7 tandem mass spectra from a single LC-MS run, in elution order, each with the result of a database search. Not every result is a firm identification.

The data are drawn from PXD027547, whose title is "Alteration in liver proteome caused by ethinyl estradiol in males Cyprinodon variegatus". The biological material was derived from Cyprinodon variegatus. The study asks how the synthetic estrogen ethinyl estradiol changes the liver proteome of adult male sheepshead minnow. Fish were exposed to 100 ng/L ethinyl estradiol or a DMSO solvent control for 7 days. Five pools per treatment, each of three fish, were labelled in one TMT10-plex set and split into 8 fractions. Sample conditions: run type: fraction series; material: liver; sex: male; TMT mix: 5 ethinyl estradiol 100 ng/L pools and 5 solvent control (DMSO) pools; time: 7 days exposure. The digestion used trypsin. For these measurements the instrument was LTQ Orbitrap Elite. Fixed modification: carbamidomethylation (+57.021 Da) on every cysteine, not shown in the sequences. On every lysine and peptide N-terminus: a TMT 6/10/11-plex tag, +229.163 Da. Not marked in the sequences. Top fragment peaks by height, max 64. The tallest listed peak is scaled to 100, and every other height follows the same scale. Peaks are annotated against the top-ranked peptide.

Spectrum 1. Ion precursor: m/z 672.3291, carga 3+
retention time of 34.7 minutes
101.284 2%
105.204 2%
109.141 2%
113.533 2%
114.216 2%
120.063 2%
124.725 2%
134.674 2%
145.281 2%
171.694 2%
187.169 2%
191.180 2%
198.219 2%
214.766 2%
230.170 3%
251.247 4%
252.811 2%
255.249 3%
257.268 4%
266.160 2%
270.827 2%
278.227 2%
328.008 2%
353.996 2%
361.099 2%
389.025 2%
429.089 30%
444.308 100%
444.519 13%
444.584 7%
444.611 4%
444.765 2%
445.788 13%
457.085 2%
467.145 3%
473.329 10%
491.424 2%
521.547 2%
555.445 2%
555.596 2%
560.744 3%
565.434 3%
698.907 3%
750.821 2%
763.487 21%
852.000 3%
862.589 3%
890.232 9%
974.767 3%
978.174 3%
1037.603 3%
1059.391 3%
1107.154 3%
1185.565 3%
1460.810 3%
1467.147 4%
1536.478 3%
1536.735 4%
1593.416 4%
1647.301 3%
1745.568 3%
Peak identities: no assignments
Call: unassigned

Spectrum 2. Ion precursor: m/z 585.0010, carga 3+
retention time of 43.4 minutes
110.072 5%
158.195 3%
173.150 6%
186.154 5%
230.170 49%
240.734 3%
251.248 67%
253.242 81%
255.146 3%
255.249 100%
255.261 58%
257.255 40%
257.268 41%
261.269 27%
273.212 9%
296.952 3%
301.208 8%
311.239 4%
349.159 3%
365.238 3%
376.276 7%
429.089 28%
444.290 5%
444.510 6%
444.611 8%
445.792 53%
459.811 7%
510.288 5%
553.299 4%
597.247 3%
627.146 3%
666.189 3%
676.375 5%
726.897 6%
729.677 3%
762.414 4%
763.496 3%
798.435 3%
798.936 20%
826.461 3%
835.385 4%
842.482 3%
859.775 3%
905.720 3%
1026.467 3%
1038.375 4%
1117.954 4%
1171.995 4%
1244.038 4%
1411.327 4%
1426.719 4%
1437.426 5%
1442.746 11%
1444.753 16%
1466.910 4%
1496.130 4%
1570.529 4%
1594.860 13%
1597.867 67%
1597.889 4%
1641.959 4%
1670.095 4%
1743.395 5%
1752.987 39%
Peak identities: {"whole tag": 230.170, "prec": 1752.987, "a1": 273.212, "b1": 301.208, "y1": 376.276, "y5++": 459.811, "y10++": 726.897, "y9++": 676.375, "b6": 835.385}
Call: ATSCGEGAGKK (unlikely, 35%)

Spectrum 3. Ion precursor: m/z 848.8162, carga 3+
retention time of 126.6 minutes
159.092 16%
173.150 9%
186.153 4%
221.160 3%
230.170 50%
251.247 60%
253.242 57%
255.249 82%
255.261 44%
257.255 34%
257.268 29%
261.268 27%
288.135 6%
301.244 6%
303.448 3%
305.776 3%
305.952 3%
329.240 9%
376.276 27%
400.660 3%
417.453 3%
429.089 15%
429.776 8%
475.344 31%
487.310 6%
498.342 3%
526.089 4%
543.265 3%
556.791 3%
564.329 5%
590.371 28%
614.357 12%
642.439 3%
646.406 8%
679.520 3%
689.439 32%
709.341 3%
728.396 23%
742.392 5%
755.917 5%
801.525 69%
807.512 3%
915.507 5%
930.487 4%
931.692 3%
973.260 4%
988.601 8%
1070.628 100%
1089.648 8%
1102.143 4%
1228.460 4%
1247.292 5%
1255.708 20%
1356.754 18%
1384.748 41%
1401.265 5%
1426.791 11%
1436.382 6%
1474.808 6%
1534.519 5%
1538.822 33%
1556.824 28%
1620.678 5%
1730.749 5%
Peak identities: {"b3": 801.525, "whole tag": 230.170, "b11-NH3": 1538.822, "y4": 689.439, "y2": 475.344, "y3": 590.371, "y1": 376.276, "Imm-W": 159.092, "b1": 329.240, "b4++": 429.776, "y6": 988.601, "y7": 1089.648, "a1": 301.244, "y11": 1474.808}
Call: VKDGPNGQEATWIVDVK selected as M+1 (probable, 90%)
Molecular formula: C106[13C]12H190N25[15N]3O33

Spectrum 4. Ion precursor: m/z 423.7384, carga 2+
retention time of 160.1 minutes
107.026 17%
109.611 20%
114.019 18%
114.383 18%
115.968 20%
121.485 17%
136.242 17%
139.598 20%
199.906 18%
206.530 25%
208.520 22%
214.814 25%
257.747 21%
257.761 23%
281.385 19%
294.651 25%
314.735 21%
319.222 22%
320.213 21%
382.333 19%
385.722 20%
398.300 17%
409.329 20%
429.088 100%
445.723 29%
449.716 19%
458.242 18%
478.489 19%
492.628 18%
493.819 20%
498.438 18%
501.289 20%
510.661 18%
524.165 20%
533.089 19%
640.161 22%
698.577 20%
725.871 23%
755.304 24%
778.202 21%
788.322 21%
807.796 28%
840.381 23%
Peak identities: no assignments
Call: no confident match

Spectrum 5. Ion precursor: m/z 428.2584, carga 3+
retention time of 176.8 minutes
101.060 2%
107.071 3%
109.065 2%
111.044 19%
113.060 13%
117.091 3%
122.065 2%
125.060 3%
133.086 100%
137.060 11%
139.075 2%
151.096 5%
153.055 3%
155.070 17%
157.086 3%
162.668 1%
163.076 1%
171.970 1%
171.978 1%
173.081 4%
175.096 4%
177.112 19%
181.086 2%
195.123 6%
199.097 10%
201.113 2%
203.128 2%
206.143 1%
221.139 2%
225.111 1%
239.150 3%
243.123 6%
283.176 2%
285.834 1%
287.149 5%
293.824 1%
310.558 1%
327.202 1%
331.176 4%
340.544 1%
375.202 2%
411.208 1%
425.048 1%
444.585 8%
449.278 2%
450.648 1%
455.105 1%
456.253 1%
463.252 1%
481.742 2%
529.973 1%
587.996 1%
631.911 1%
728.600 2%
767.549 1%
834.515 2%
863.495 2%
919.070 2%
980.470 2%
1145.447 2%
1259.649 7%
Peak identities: no assignments
Call: unknown

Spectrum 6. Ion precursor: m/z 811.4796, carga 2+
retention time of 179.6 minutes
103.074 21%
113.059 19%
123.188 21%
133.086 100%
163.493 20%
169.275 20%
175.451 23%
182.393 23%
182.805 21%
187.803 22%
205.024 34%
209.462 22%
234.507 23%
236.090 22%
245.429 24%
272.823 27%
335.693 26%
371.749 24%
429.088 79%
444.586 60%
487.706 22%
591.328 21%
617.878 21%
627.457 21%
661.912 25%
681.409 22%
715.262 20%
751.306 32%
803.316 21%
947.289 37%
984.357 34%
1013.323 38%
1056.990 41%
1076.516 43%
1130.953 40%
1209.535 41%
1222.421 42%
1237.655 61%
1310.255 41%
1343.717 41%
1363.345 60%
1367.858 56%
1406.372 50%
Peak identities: no assignments
Call: not identified

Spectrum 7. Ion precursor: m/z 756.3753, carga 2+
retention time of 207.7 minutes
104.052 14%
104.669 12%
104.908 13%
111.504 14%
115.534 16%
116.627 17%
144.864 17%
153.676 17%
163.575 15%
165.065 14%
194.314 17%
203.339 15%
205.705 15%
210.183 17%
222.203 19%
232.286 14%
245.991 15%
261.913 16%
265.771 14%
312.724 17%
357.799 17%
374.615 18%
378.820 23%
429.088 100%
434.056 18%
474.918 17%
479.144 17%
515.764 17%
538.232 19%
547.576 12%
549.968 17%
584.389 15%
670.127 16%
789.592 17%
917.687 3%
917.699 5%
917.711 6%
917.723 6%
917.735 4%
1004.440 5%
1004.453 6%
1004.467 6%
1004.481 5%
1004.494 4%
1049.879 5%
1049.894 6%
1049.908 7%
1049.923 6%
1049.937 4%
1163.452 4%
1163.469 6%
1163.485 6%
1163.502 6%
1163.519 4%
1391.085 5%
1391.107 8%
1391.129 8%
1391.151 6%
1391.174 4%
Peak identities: no assignments
Call: unassigned